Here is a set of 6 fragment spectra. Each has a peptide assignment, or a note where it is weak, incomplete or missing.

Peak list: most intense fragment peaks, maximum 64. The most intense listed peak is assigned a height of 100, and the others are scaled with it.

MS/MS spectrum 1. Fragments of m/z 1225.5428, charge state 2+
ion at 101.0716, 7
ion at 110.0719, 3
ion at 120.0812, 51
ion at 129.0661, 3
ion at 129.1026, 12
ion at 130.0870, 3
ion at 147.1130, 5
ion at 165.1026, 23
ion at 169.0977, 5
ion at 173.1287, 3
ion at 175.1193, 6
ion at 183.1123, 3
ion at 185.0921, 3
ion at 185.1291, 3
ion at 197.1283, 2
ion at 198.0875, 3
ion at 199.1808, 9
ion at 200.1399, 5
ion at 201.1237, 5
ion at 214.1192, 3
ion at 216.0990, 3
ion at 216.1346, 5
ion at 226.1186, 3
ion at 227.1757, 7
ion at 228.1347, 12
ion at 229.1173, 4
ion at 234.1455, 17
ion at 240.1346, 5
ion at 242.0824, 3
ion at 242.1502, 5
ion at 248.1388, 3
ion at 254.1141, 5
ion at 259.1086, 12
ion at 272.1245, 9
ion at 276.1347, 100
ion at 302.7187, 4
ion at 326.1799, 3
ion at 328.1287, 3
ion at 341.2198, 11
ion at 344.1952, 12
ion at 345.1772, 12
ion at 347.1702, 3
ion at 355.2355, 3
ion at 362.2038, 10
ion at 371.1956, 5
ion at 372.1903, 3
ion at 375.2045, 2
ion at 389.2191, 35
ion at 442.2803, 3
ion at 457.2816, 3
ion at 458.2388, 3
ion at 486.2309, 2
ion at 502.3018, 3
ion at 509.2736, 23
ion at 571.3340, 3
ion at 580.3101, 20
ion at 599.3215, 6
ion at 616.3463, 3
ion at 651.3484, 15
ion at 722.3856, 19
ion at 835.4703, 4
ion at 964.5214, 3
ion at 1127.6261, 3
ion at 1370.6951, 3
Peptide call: FQLLNLDDDS[Phospho]EDEIAAAFQSK isolated at M+1 (confidence 99%)
Labelled peaks:
ion at 101.0716, 7 <immonium Q>
ion at 110.0719, 3 <unknown>
ion at 120.0812, 51 <immonium F>
ion at 129.0661, 3 <unknown>
ion at 129.1026, 12 <y1-H2O>
ion at 130.0870, 3 <y1-NH3>
ion at 147.1130, 5 <y1>
ion at 165.1026, 23 <unknown>
ion at 169.0977, 5 <unknown>
ion at 173.1287, 3 <unknown>
ion at 175.1193, 6 <unknown>
ion at 183.1123, 3 <unknown>
ion at 185.0921, 3 <unknown>
ion at 185.1291, 3 <IA internal>
ion at 197.1283, 2 <unknown>
ion at 198.0875, 3 <QS-H2O internal>
ion at 199.1808, 9 <LL-CO internal>
ion at 200.1399, 5 <LN-CO internal>
ion at 201.1237, 5 <LD-CO internal>
ion at 214.1192, 3 <AAA internal>
ion at 216.0990, 3 <QS internal>
ion at 216.1346, 5 <y2-H2O>
ion at 226.1186, 3 <unknown>
ion at 227.1757, 7 <LL internal>
ion at 228.1347, 12 <LN internal>
ion at 229.1173, 4 <LD internal>
ion at 234.1455, 17 <y2>
ion at 240.1346, 5 <unknown>
ion at 242.0824, 3 <unknown>
ion at 242.1502, 5 <QL internal>
ion at 248.1388, 3 <a2>
ion at 254.1141, 5 <unknown>
ion at 259.1086, 12 <b2-NH3>
ion at 272.1245, 9 <unknown>
ion at 276.1347, 100 <b2>
ion at 302.7187, 4 <unknown>
ion at 326.1799, 3 <unknown>
ion at 328.1287, 3 <unknown>
ion at 341.2198, 11 <LLN internal>
ion at 344.1952, 12 <y3-H2O>
ion at 345.1772, 12 <y3-NH3>
ion at 347.1702, 3 <AFQ internal>
ion at 355.2355, 3 <QLL internal>
ion at 362.2038, 10 <y3>
ion at 371.1956, 5 <unknown>
ion at 372.1903, 3 <b3-NH3>
ion at 375.2045, 2 <unknown>
ion at 389.2191, 35 <b3>
ion at 442.2803, 3 <unknown>
ion at 457.2816, 3 <unknown>
ion at 458.2388, 3 <unknown>
ion at 486.2309, 2 <unknown>
ion at 502.3018, 3 <b4>
ion at 509.2736, 23 <y4>
ion at 571.3340, 3 <unknown>
ion at 580.3101, 20 <y5>
ion at 599.3215, 6 <b5-NH3>
ion at 616.3463, 3 <b5>
ion at 651.3484, 15 <y6>
ion at 722.3856, 19 <y7>
ion at 835.4703, 4 <y8>
ion at 964.5214, 3 <unknown>
ion at 1127.6261, 3 <unknown>
ion at 1370.6951, 3 <unknown>

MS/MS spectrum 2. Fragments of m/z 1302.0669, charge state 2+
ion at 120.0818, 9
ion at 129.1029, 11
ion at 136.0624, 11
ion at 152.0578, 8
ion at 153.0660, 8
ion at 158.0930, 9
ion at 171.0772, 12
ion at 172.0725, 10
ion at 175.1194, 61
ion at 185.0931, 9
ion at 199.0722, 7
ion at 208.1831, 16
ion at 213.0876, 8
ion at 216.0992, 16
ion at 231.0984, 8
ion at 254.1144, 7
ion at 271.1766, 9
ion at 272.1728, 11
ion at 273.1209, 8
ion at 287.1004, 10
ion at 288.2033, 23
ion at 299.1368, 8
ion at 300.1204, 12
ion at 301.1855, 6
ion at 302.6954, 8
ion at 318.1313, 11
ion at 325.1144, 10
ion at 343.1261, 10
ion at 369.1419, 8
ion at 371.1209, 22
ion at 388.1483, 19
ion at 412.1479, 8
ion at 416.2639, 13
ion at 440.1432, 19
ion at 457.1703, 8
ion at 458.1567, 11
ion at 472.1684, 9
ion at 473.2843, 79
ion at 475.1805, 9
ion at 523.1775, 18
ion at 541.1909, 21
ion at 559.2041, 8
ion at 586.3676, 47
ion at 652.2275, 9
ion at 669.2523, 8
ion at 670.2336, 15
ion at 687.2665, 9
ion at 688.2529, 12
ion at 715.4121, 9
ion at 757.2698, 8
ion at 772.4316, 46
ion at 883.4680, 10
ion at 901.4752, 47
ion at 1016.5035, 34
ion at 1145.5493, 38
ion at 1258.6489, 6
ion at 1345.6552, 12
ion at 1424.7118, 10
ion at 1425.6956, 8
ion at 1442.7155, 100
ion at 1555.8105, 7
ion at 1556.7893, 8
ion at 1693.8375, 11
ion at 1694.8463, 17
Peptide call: no reliable match

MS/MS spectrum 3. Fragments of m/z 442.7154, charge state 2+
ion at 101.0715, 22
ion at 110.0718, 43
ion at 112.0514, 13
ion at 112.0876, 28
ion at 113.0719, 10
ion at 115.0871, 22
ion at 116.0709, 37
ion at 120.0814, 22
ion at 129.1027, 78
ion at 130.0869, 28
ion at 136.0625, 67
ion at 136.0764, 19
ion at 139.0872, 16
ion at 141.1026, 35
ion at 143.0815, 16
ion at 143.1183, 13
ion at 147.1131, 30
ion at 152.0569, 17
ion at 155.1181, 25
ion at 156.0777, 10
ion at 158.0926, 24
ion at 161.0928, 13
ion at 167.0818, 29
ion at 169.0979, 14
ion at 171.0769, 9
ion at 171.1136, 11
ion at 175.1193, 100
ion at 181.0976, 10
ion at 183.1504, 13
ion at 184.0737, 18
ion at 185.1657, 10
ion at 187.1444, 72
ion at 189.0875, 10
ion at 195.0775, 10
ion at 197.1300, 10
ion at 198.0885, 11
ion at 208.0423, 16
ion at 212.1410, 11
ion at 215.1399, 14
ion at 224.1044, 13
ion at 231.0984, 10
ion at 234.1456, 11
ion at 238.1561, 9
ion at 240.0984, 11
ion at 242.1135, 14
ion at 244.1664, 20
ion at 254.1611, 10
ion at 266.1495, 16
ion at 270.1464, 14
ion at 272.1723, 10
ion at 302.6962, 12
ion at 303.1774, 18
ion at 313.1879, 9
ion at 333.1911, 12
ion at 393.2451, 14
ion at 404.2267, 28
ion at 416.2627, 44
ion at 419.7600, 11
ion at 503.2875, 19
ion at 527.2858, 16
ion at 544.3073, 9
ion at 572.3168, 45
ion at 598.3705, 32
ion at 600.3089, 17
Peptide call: LTS[Phospho]VAASR (confidence 98%)
Labelled peaks:
ion at 101.0715, 22 <unknown>
ion at 110.0718, 43 <unknown>
ion at 112.0514, 13 <unknown>
ion at 112.0876, 28 <immonium R-NH3>
ion at 113.0719, 10 <unknown>
ion at 115.0871, 22 <unknown>
ion at 116.0709, 37 <unknown>
ion at 120.0814, 22 <unknown>
ion at 129.1027, 78 <unknown>
ion at 130.0869, 28 <unknown>
ion at 136.0625, 67 <unknown>
ion at 136.0764, 19 <unknown>
ion at 139.0872, 16 <unknown>
ion at 141.1026, 35 <unknown>
ion at 143.0815, 16 <unknown>
ion at 143.1183, 13 <unknown>
ion at 147.1131, 30 <unknown>
ion at 152.0569, 17 <unknown>
ion at 155.1181, 25 <unknown>
ion at 156.0777, 10 <unknown>
ion at 158.0926, 24 <y1-NH3>
ion at 161.0928, 13 <unknown>
ion at 167.0818, 29 <unknown>
ion at 169.0979, 14 <unknown>
ion at 171.0769, 9 <unknown>
ion at 171.1136, 11 <unknown>
ion at 175.1193, 100 <y1>
ion at 181.0976, 10 <unknown>
ion at 183.1504, 13 <unknown>
ion at 184.0737, 18 <unknown>
ion at 185.1657, 10 <unknown>
ion at 187.1444, 72 <a2>
ion at 189.0875, 10 <unknown>
ion at 195.0775, 10 <unknown>
ion at 197.1300, 10 <b2-H2O>
ion at 198.0885, 11 <unknown>
ion at 208.0423, 16 <unknown>
ion at 212.1410, 11 <unknown>
ion at 215.1399, 14 <b2>
ion at 224.1044, 13 <unknown>
ion at 231.0984, 10 <unknown>
ion at 234.1456, 11 <unknown>
ion at 238.1561, 9 <unknown>
ion at 240.0984, 11 <unknown>
ion at 242.1135, 14 <unknown>
ion at 244.1664, 20 <unknown>
ion at 254.1611, 10 <unknown>
ion at 266.1495, 16 <unknown>
ion at 270.1464, 14 <unknown>
ion at 272.1723, 10 <unknown>
ion at 302.6962, 12 <unknown>
ion at 303.1774, 18 <unknown>
ion at 313.1879, 9 <unknown>
ion at 333.1911, 12 <y3>
ion at 393.2451, 14 <unknown>
ion at 404.2267, 28 <y4>
ion at 416.2627, 44 <unknown>
ion at 419.7600, 11 <unknown>
ion at 503.2875, 19 <unknown>
ion at 527.2858, 16 <unknown>
ion at 544.3073, 9 <unknown>
ion at 572.3168, 45 <y6-H3PO4>
ion at 598.3705, 32 <unknown>
ion at 600.3089, 17 <unknown>

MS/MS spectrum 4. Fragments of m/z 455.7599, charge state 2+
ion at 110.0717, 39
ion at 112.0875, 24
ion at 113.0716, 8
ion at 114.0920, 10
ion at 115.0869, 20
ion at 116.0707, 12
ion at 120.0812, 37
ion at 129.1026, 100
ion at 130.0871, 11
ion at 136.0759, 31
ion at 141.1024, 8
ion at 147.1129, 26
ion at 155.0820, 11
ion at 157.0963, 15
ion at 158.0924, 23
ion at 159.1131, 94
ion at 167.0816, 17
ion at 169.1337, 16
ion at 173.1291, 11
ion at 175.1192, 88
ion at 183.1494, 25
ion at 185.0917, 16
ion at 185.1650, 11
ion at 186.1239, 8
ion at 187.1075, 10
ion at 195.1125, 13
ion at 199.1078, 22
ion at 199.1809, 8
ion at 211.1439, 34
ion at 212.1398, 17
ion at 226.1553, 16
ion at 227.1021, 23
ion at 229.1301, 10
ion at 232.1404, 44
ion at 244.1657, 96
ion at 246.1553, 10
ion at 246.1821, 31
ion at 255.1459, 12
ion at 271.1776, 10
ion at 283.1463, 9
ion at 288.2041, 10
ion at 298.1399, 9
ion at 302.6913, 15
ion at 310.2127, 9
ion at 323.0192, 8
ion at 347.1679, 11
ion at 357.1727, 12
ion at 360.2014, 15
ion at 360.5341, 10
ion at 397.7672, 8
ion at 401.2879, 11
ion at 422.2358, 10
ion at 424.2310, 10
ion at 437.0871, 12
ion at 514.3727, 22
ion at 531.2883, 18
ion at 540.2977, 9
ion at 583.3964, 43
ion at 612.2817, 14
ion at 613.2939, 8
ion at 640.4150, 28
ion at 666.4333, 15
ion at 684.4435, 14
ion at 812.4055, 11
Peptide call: KTS[Phospho]LLLR (confidence 90%); else KT[Phospho]SLLLR (confidence 10%)
Labelled peaks under the best match:
ion at 110.0717, 39 <unknown>
ion at 112.0875, 24 <immonium R-NH3>
ion at 113.0716, 8 <unknown>
ion at 114.0920, 10 <unknown>
ion at 115.0869, 20 <unknown>
ion at 116.0707, 12 <unknown>
ion at 120.0812, 37 <unknown>
ion at 129.1026, 100 <unknown>
ion at 130.0871, 11 <unknown>
ion at 136.0759, 31 <unknown>
ion at 141.1024, 8 <unknown>
ion at 147.1129, 26 <unknown>
ion at 155.0820, 11 <unknown>
ion at 157.0963, 15 <unknown>
ion at 158.0924, 23 <y1-NH3>
ion at 159.1131, 94 <unknown>
ion at 167.0816, 17 <unknown>
ion at 169.1337, 16 <unknown>
ion at 173.1291, 11 <unknown>
ion at 175.1192, 88 <y1>
ion at 183.1494, 25 <unknown>
ion at 185.0917, 16 <unknown>
ion at 185.1650, 11 <unknown>
ion at 186.1239, 8 <unknown>
ion at 187.1075, 10 <unknown>
ion at 195.1125, 13 <unknown>
ion at 199.1078, 22 <unknown>
ion at 199.1809, 8 <unknown>
ion at 211.1439, 34 <unknown>
ion at 212.1398, 17 <b2-H2O>
ion at 226.1553, 16 <unknown>
ion at 227.1021, 23 <unknown>
ion at 229.1301, 10 <unknown>
ion at 232.1404, 44 <unknown>
ion at 244.1657, 96 <unknown>
ion at 246.1553, 10 <unknown>
ion at 246.1821, 31 <unknown>
ion at 255.1459, 12 <unknown>
ion at 271.1776, 10 <y2-NH3>
ion at 283.1463, 9 <unknown>
ion at 288.2041, 10 <y2>
ion at 298.1399, 9 <unknown>
ion at 302.6913, 15 <unknown>
ion at 310.2127, 9 <unknown>
ion at 323.0192, 8 <unknown>
ion at 347.1679, 11 <unknown>
ion at 357.1727, 12 <unknown>
ion at 360.2014, 15 <b6-NH3++>
ion at 360.5341, 10 <unknown>
ion at 397.7672, 8 <unknown>
ion at 401.2879, 11 <y3>
ion at 422.2358, 10 <unknown>
ion at 424.2310, 10 <unknown>
ion at 437.0871, 12 <unknown>
ion at 514.3727, 22 <y4>
ion at 531.2883, 18 <unknown>
ion at 540.2977, 9 <unknown>
ion at 583.3964, 43 <y5-H3PO4>
ion at 612.2817, 14 <unknown>
ion at 613.2939, 8 <unknown>
ion at 640.4150, 28 <unknown>
ion at 666.4333, 15 <unknown>
ion at 684.4435, 14 <y6-H3PO4>
ion at 812.4055, 11 <unknown>

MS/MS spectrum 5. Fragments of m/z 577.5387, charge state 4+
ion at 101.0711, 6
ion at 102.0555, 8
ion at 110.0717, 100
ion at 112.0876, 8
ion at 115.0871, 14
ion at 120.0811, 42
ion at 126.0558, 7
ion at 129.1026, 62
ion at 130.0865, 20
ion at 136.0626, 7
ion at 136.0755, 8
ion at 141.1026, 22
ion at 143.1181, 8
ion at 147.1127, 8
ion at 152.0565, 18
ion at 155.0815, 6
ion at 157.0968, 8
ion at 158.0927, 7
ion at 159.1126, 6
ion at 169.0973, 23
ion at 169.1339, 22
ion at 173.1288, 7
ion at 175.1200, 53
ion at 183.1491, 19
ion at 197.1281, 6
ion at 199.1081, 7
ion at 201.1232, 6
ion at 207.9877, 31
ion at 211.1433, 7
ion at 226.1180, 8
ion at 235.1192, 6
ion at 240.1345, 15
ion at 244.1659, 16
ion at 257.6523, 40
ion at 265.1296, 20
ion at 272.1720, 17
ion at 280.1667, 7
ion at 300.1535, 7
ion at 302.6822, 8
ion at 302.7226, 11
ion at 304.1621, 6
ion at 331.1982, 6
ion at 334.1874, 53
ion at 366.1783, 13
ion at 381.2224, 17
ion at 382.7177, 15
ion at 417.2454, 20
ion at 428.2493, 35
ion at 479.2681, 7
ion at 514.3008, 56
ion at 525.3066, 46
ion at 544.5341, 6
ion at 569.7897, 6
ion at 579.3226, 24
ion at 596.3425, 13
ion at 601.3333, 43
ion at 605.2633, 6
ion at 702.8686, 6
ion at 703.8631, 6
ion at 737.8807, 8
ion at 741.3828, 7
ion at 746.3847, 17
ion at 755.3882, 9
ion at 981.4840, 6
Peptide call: unidentified

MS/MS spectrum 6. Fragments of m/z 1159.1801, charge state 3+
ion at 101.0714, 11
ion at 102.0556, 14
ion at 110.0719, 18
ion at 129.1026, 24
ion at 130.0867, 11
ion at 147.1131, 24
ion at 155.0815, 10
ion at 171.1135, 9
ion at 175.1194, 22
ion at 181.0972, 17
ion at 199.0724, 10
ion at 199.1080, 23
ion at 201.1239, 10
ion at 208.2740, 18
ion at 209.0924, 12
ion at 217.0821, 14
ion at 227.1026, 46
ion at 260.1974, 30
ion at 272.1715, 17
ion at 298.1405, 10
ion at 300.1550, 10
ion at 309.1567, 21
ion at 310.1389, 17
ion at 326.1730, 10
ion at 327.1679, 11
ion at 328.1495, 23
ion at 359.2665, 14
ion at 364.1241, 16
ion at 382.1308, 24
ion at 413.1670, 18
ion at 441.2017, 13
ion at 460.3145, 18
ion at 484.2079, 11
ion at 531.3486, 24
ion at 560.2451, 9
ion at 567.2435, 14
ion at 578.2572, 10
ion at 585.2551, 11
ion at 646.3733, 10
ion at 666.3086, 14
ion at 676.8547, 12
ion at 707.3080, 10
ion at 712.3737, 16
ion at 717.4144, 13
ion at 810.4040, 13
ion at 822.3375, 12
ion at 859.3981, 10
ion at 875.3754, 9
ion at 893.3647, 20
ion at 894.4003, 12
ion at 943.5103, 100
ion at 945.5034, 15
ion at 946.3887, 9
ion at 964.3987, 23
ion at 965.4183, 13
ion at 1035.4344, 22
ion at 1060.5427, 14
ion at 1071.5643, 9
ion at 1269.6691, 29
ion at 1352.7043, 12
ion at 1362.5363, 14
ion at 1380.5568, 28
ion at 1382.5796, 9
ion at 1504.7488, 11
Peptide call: no reliable match

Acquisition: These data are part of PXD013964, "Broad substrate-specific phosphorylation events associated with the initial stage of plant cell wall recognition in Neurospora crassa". Organism(s): Neurospora crassa. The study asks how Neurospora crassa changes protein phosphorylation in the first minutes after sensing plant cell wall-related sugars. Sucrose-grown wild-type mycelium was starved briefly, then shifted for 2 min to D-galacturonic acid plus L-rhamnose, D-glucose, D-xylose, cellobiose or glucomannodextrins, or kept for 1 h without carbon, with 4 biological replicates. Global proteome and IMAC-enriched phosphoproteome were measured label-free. Instrument | Q Exactive.